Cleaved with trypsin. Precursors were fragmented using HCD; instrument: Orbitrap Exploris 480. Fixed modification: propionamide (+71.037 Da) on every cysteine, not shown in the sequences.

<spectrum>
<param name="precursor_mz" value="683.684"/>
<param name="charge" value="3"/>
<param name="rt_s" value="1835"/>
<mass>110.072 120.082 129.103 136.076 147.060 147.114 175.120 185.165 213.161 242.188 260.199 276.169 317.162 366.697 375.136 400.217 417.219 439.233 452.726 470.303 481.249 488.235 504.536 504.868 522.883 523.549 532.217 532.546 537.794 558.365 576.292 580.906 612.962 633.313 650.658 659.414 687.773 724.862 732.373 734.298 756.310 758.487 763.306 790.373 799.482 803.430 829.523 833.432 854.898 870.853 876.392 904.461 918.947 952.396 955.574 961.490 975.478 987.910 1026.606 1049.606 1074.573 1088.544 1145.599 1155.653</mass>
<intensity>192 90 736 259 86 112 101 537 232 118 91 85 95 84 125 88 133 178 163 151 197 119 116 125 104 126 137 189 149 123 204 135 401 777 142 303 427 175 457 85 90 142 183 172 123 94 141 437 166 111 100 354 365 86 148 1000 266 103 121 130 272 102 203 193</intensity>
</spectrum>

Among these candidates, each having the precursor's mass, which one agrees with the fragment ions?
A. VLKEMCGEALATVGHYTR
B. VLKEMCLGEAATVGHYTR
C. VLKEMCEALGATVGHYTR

C, namely VLKEMCEALGATVGHYTR. Looking at matched b and y ions, we get 18 for A, 18 for B and 25 for C.

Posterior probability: 0.99
Fragment matches: {"110.072": "imm H", "136.076": "imm Y", "175.120": "y1+", "185.165": "a2+", "213.161": "b2+", "242.188": "int(LK)", "276.169": "y2+", "317.162": "y5++", "366.697": "y6++", "375.136": "int(CEA)", "417.219": "y7++", "439.233": "y3+", "452.726": "b7++", "470.303": "b4+", "481.249": "y9++", "488.235": "b8++", "537.794": "y10++", "576.292": "y4+", "633.313": "y5+", "650.658": "y17+++", "724.862": "y13++", "732.373": "y6+", "790.373": "y14++", "833.432": "y7+", "854.898": "y15++", "904.461": "y8+", "918.947": "y16++", "961.490": "y9+", "975.478": "b8+", "1074.573": "y10+", "1088.544": "b9+", "1145.599": "y11+"}
Another precursor seems to contribute: VIEAGVNLQVIGR, 2+, precursor 684.40. Ions: y7+ 799.482, y9+ 955.574, y10+ 1026.606, y11+ 1155.653